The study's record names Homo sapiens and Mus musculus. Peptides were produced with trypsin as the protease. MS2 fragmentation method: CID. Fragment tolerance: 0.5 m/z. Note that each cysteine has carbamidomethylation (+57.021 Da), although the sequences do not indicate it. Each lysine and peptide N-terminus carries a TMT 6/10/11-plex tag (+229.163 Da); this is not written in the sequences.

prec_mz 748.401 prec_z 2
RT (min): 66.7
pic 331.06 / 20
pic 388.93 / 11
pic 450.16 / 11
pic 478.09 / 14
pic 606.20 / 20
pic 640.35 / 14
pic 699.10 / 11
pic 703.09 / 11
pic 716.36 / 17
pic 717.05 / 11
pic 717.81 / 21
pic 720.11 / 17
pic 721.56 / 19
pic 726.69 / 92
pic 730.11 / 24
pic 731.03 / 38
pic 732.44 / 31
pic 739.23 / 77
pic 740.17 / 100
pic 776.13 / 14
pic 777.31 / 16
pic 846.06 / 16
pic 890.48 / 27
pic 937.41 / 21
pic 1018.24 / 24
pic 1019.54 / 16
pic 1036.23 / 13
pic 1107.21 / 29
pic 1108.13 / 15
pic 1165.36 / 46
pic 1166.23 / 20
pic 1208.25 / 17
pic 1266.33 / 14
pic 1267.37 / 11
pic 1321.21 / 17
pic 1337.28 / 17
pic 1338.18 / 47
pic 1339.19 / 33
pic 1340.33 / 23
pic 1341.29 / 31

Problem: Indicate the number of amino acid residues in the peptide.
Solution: Residue count: 11.

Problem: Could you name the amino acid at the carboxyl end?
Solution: R, that is, arginine.

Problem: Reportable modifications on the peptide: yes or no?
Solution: No, nothing to report.

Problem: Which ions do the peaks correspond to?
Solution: 740.17 [precursor-NH3++], 739.23 [precursor-H2O++], 1165.36 [y(10)], 1107.21 [b(8)], 890.48 [y(8)], 1018.24 [y(9)], 937.41 [b(6)], 606.20 [b(3)], 331.06 [b(1)], 1166.23 [y(10) iso1], 1208.25 [b(9)], 720.11 [b(4)], 1321.21 [b(10)], 777.31 [b(5)], 1108.13 [b(8) iso1], 478.09 [b(2)], 776.13 [y(7)], 1036.23 [b(7)], 703.09 [b(4)-NH3], 450.16 [a(2)], 388.93 [y(3)]

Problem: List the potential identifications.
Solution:
1) TFQNGCVATLR, probability 0.99

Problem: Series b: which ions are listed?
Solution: b1, b2, b3, b4, b5, b6, b7, b8, b9 and b10.